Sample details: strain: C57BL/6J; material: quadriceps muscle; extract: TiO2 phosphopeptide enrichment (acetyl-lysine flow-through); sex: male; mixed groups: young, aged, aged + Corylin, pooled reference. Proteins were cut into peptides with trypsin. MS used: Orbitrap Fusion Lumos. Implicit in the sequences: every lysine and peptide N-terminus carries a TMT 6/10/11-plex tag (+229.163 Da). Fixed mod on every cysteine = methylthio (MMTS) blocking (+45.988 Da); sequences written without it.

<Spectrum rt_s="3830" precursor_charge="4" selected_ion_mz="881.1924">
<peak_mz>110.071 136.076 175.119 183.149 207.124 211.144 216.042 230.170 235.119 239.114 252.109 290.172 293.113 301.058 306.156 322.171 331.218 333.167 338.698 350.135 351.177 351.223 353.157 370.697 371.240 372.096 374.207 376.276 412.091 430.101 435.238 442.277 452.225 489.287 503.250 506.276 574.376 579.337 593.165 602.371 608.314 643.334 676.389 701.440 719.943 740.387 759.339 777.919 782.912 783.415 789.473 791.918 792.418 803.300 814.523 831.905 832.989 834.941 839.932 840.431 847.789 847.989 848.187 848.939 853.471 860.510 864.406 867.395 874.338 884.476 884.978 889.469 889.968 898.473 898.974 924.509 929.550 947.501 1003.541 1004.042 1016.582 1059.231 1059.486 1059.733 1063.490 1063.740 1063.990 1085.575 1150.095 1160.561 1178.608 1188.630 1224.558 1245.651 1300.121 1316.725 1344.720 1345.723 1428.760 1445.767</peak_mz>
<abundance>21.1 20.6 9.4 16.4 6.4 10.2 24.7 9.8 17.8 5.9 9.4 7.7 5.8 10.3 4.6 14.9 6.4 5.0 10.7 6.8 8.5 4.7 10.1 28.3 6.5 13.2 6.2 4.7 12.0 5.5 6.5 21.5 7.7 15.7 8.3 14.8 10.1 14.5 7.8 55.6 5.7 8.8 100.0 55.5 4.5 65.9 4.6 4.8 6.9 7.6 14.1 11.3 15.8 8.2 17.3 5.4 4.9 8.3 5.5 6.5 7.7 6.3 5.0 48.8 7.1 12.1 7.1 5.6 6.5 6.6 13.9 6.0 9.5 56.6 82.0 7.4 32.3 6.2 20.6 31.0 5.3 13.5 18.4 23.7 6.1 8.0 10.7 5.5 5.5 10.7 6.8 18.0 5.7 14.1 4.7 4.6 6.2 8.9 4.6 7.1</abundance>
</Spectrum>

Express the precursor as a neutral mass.
3520.740 Da [(m/z − 1.00728) × 4].

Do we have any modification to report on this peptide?
Yes, it bears phosphorylation on Y22 and oxidation on M29.

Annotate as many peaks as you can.
175.119,y1
435.238,y3
506.276,y4
643.334,y5
322.171,y5 2+
740.387,y6
370.697,y6 2+
853.471,y7
924.509,y8
1224.558,y10
331.218,b1
489.287,b3
602.371,b4
701.440,b5
814.523,b6
929.550,b7
1016.582,b8
1188.630,b10
1245.651,b11
1344.720,b12
1445.767,b13
791.918,b14 2+
848.939,b15 2+
898.473,b16 2+
1003.541,b18 2+
371.240,y3-CH4SO
442.277,y4-CH4SO
579.337,y5-CH4SO
290.172,y5-CH4SO 2+
676.389,y6-CH4SO
338.698,y6-CH4SO 2+
789.473,y7-CH4SO
860.510,y8-CH4SO
1160.561,y10-CH4SO
782.912,b14-H2O 2+
839.932,b15-H2O 2+
840.431,b15-NH3 2+
889.469,b16-H2O 2+
889.968,b16-NH3 2+
574.376,a4
1316.725,a12
183.149,internal-PI-CO
207.124,internal-PH-CO
211.144,internal-PI
235.119,internal-PH
239.114,internal-TH
252.109,internal-HN
293.113,internal-YE
301.058,internal-GY[+79.9663]
306.156,internal-PHA
350.135,internal-YEG
351.177,internal-HNV
353.157,internal-THN
372.096,internal-GY[+79.9663]A
374.207,internal-PIY
412.091,internal-EGY[+79.9663]-H2O
430.101,internal-EGY[+79.9663]
452.225,internal-VTHN
503.250,internal-PIYE
593.165,internal-YEGY[+79.9663]
803.300,internal-PIYEGY[+79.9663]
110.071,immonium H
136.076,immonium Y
216.042,immonium Y(ph)
230.170,tag ion
783.415,b14-H2O 2+ M+1
792.418,b14 2+ M+1
898.974,b16 2+ M+1
1004.042,b18 2+ M+1
1345.723,b12 M+1

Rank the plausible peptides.
TTGIVLDSGDGVTHNVPIYEGY[+79.9663]ALPHAIM[+15.9949]R - good; or TTGIVLDSGDGVTHNVPIY[+79.9663]EGYALPHAIM[+15.9949]R - speculative

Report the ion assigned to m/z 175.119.
The ion at m/z 175.119 is y1, corresponding to the last residue (R), charge 1+.

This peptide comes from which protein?
Actin, alpha skeletal muscle (Acta1, P68134), residues 150 to 179 (other genes whose proteins hold it: 4).